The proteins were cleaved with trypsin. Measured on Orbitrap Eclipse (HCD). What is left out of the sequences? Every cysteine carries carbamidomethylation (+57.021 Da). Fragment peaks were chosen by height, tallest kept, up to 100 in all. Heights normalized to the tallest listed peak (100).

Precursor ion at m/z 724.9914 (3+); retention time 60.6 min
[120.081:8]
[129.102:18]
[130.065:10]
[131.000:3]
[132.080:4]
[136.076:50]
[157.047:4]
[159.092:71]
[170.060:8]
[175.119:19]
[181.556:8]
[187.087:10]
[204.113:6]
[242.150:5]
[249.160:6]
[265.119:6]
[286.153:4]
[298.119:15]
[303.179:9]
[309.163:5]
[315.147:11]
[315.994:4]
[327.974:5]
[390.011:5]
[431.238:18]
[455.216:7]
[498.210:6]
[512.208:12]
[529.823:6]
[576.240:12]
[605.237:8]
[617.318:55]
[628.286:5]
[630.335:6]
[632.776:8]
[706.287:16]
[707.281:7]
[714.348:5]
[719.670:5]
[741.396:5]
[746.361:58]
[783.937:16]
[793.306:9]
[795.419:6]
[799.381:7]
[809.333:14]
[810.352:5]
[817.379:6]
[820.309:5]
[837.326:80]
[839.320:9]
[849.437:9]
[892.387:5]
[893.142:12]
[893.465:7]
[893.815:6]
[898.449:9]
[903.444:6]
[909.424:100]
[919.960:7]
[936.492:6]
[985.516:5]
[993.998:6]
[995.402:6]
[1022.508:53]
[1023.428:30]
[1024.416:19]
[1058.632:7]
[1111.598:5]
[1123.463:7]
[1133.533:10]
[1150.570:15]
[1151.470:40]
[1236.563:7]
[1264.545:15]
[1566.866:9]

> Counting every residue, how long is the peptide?
16 residues in total.

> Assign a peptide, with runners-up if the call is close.
  SMRDDTMWQLYEWQQR (near certain, 99%)

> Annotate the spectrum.
immonium Y 136.076
immonium W 159.092
y1 175.119
internal-QL 242.150
y2-NH3 286.153
y2 303.179
y4++ 309.163
internal-WQ 315.147
y3 431.238
y6++ 455.216
b8++ 512.208
b9++ 576.240
b5 605.237
y4 617.318
b10++ 632.776
b6 706.287
y5 746.361
a7 809.333
b7-NH3 820.309
b7 837.326
y6 909.424
y7 1022.508
a9 1123.463
y8-NH3 1133.533
y8 1150.570
b9 1151.470
a10 1236.563
b10 1264.545

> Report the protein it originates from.
Pleckstrin homology domain-containing family A member 5 (PLEKHA5, Q9HAU0), residues 494 to 509.

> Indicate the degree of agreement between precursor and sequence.
The calculated m/z comes out at 724.9912, for an error of +0.3 ppm.

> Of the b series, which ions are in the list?
b5, b6, b7, b8, b9 and b10.

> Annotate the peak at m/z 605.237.
The peak at m/z 605.237 is b5: the first 5 residues (SMRDD), charge 1+.